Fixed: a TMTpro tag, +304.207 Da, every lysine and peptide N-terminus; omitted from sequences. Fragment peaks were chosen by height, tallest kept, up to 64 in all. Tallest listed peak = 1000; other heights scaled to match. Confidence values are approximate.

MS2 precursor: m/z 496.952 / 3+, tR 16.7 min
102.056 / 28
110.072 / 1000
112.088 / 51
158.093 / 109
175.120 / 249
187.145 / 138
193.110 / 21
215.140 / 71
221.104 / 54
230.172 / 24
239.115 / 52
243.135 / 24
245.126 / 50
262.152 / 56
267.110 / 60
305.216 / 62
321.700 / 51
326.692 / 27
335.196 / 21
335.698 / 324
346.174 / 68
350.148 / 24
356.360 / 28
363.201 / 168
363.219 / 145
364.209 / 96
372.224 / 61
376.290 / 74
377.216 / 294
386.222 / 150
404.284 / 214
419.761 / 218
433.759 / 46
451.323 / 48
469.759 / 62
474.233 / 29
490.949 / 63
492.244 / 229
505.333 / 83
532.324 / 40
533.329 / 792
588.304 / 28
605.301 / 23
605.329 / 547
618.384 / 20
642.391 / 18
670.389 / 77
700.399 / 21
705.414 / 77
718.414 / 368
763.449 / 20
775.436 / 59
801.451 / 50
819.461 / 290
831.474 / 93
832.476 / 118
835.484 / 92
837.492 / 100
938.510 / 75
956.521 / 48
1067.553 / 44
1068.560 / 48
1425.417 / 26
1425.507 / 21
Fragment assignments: 102.056 (Imm-E); 110.072 (Imm-H); 112.088 (Imm-R-NH3); 158.093 (y(1)-NH3); 175.120 (y(1)); 187.145 (int TL-CO); 215.140 (int TL); 221.104 (int HT-H2O); 239.115 (int HT); 243.135 (int LE); 245.126 (y(2)-NH3); 262.152 (y(2)); 267.110 (int EH); 305.216 (tag ion); 326.692 (b(3)-H2O²⁺); 335.698 (b(3)²⁺); 346.174 (y(3)-NH3); 363.201 (y(3)); 376.290 (a(1)); 377.216 (b(4)-H2O²⁺); 386.222 (b(4)²⁺); 404.284 (b(1)); 433.759 (b(5)-H2O²⁺); 469.759 (y(8)-H2O²⁺); 474.233 (y(4)-H2O); 490.949 (p-H2O³⁺); 492.244 (y(4)); 505.333 (a(2)); 533.329 (b(2)); 588.304 (y(5)-NH3); 605.329 (y(5)); 642.391 (a(3)); 670.389 (b(3)); 700.399 (y(6)-H2O); 718.414 (y(6)); 801.451 (y(7)-H2O); 819.461 (y(7)); 938.510 (y(8)-H2O); 956.521 (y(8)); 1067.553 (y(9)-H2O); 1068.560 (y(9)-H2O 13C)
Peptide candidates:
#1 VEHTLLETSR - secure, 99%
PTMs: only the fixed ones
Formula: C58[13C]7H110N16[15N]2O21
Theoretical neutral mass: 1487.8268 Da
Share of listed intensity explained: 81%
Bond coverage: 9 of 9
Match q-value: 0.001
Protein: KN motif and ankyrin repeat domain-containing protein 3 (Kank3, Q9Z1P7)
Position in protein: 129-138
Residues whose order the peaks leave open: none

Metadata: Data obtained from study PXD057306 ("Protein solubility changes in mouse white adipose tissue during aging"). The sample material stems from Mus musculus. Proteolysis: trypsin. Spectra were recorded on Q Exactive HF using HCD fragmentation.